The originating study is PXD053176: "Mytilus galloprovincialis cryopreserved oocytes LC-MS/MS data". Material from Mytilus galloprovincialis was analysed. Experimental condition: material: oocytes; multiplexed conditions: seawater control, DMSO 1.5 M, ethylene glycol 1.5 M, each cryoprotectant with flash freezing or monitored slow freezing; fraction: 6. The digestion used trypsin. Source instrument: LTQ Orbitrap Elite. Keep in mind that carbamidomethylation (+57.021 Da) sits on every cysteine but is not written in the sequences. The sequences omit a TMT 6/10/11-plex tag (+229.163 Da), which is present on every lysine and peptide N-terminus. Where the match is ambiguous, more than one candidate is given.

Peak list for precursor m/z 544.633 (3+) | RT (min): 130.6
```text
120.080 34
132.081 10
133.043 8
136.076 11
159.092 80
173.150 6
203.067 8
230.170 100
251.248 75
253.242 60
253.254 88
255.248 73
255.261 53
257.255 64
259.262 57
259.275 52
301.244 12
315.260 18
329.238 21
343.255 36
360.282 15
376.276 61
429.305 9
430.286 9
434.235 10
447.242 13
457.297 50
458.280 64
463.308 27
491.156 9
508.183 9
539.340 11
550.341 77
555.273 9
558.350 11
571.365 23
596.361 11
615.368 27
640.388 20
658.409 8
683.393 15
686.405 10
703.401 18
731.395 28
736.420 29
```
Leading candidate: VELCAFSGYK (high)
PTMs: only the fixed ones | Molecular formula: C69[13C]8H120N14[15N]2O20S | Calculated mass: 1630.8795 Da | Share of listed intensity explained: 30% | Bonds covered: 8 of 9 | Protein: Large ribosomal subunit protein eL24 (MGAL_10B009541, A0A8B6C757) | Observed mass: 1630.877 Da | Residues whose order the peaks leave open: A5-F6
Peak assignments: y1 at 376.276; y2 at 539.340; y3 at 596.361; y4 at 683.393; b1 at 329.238; b2 at 458.280; b3 at 571.365; b4 at 731.395; a1 at 301.244; a2 at 430.286; a4 at 703.401; immonium F at 120.080; immonium C(cam) at 133.043; immonium Y at 136.076; whole tag at 230.170